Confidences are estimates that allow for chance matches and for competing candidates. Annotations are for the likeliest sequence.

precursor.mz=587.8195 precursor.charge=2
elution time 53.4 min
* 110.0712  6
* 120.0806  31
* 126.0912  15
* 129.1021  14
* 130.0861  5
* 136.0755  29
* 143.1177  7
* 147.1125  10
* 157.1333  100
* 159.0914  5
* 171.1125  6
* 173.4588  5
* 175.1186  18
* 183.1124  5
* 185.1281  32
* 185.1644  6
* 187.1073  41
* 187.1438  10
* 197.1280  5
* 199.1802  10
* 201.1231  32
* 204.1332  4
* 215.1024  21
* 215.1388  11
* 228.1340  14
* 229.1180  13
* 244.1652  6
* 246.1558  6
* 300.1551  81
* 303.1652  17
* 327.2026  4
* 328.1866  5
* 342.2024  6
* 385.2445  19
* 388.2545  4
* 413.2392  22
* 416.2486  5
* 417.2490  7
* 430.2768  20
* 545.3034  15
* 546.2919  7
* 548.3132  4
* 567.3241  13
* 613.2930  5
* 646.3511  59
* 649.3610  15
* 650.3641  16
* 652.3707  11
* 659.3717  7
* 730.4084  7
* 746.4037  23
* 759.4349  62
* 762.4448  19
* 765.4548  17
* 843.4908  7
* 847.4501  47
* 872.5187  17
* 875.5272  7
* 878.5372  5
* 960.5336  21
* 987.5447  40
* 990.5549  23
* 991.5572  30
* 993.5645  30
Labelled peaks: 175.1186: y1 | 187.1073: a2 | 215.1024: b2 | 328.1866: b3 | 417.2490: y3 | 546.2919: y4 | 659.3717: y5 | 746.4037: y6 | 847.4501: y7 | 960.5336: y8
Call: DVITSLELER (99%)
Modifications: none
Precursor error: +0.3 ppm
Matched intensity: 17%
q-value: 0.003
Order not shown by the fragments: D1-V2, L8-E9

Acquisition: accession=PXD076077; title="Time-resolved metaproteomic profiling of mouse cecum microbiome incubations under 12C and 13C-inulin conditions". The digest was prepared with trypsin. Instrument: Orbitrap Fusion (fragmentation by HCD).